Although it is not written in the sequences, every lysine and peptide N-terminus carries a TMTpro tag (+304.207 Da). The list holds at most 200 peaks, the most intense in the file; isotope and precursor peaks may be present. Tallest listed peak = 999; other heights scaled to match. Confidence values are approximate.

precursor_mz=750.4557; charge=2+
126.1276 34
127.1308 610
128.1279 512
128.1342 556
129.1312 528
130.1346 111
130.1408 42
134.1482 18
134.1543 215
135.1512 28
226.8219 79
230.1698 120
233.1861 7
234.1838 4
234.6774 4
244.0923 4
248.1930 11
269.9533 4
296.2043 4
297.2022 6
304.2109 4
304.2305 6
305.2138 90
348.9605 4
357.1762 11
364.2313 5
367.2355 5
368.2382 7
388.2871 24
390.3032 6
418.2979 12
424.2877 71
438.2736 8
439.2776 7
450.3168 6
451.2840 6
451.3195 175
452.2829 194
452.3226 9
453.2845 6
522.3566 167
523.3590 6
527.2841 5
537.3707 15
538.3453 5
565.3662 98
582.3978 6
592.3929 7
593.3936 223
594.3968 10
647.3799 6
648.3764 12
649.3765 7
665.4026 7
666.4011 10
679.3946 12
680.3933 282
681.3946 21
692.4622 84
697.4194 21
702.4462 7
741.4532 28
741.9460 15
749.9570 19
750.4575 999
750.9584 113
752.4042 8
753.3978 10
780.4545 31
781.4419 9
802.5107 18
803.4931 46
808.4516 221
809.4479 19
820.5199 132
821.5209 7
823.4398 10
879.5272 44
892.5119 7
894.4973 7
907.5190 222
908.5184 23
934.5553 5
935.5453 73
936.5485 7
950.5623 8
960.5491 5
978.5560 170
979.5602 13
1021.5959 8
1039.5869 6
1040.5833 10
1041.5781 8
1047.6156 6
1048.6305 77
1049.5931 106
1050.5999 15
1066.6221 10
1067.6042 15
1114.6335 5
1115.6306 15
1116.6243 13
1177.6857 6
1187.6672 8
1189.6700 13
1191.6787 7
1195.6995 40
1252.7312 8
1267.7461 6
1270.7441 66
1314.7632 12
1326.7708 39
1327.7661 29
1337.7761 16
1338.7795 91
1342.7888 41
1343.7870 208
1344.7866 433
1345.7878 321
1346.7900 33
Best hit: FLDQVAAK (prob. 99%)
Formula: C57[13C]14H116N12[15N]4O18
Calculated mass: 1498.9005 Da
Bond coverage: 7 of 7
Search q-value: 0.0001
Precursor neutral mass: 1498.897 Da
Residues the ladder does not order: none
Fragment assignments:
y1 451.3195
y2 522.3566
y3 593.3936
y4 692.4622
y5 820.5199
y6 935.5453
y7 1048.6305
b1 452.2829
b2 565.3662
b3 680.3933
b4 808.4516
b5 907.5190
b6 978.5560
b7 1049.5931
y5-NH3 803.4931
b6-H2O 960.5491
a1 424.2877
a2 537.3707
a4 780.4545
a5 879.5272
a6 950.5623
a7 1021.5959
parent-H2O²⁺ 741.4532
parent²⁺ 750.4575
internal DQ 244.0923
internal LDQ 357.1762
tag ion 305.2138
reporter ion 126.1276
reporter ion 127.1308
reporter ion 128.1279
reporter ion 128.1342
reporter ion 129.1312
reporter ion 130.1346
reporter ion 130.1408
reporter ion 134.1482
reporter ion 134.1543
reporter ion 135.1512
y1 isotope 452.3226
b1 isotope 453.2845
y2 isotope 523.3590
y3 isotope 594.3968
b3 isotope 681.3946
parent²⁺ isotope 750.9584
b4 isotope 809.4479
y5 isotope 821.5209
b5 isotope 908.5184
y6 isotope 936.5485
b6 isotope 979.5602
b7 isotope 1050.5999

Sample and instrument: The protein sample was treated with trypsin for digestion. Instrument for these spectra: Orbitrap Fusion Lumos.